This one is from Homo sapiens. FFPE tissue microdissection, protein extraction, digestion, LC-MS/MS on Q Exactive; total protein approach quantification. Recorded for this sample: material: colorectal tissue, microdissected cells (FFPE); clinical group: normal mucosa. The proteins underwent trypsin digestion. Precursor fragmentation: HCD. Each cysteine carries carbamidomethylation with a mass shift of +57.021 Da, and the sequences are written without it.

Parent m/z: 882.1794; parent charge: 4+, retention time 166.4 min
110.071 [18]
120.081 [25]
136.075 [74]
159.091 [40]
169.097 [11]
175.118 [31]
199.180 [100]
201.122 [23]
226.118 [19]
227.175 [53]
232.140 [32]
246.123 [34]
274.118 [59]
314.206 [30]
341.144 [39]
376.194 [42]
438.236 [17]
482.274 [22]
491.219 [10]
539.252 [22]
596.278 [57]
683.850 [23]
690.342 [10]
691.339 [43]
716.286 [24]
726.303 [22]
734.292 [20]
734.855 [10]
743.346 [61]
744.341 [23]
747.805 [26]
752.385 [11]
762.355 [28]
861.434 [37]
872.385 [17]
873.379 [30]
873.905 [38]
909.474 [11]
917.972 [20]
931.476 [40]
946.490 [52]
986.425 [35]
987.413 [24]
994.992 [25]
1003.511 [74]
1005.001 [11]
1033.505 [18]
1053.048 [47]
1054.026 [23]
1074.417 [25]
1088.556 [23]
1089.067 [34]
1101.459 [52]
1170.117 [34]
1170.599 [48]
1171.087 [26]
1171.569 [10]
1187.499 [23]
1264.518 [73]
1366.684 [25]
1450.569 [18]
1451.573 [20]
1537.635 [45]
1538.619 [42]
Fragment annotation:
y1	175.118
y2	232.140
y5	491.219
y7	691.339
y9^2+	438.236
y12	1170.599
y14	1366.684
y14^2+	683.850
y15^2+	752.385
y17^2+	861.434
y18^2+	917.972
y19^2+	946.490
y20^2+	1003.511
y21^2+	1053.048
y22^2+	1088.556
y23^2+	1170.117
y27^3+	931.476
b8	734.292
b11	1074.417
b12	1187.499
y18-17^2+	909.474
y20-17^2+	994.992
b8-18	716.286
internal PQD	341.144
immonium H	110.071
immonium F	120.081
immonium Y	136.075
y22^2+ M+1	1089.067
Rank 1: SN[Deamidated]GTNTSAPQDIYAVNGIAFHPVHGTLATVGSDGR 90%; alternatively SNGTN[Deamidated]TSAPQDIYAVNGIAFHPVHGTLATVGSDGR 10%
Calculated monoisotopic mass: 3524.6920 Da; Precursor mass error: -1.0 ppm; Intensity explained: 43%; Cleavages seen: 17 of 34; Protein: mRNA export factor RAE1 (RAE1, P78406); Protein's organism: Homo sapiens; Precursor neutral mass: 3524.688 Da; Residues the ladder does not order: S1-A8, P9-D11, A19-F20, P22-V23, H24-T26, L27-A28, T29-V30, G31-D33